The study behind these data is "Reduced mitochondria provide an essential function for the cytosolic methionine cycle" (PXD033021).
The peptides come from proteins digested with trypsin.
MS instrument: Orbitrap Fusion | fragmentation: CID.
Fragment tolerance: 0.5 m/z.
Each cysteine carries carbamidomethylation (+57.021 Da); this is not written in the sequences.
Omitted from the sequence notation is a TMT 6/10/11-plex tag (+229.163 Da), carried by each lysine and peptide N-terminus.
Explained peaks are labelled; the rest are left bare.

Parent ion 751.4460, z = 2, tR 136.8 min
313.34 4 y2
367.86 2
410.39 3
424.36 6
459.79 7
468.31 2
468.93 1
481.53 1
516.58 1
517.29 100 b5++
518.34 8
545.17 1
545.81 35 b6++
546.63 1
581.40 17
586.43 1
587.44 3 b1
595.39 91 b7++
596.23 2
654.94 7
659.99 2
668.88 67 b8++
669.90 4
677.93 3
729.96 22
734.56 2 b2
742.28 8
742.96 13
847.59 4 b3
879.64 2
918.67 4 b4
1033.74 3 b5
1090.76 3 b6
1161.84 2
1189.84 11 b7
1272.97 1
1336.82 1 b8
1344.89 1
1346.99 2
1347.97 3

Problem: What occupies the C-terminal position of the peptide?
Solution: The residue is phenylalanine (F).

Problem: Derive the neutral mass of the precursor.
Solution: 1500.877 Da, from (m/z − 1.00728) × 2.

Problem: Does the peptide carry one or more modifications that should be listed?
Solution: No, none.

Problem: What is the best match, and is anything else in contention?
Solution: KFIADGVFF (confident)

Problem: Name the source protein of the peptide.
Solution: 40S ribosomal protein S3 (PAPYR_4798, A0ABQ8ULE9), residues 12 to 20.

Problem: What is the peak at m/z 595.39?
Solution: At m/z 595.39: b7++, corresponding to the first 7 residues (KFIADGV), charge 2+.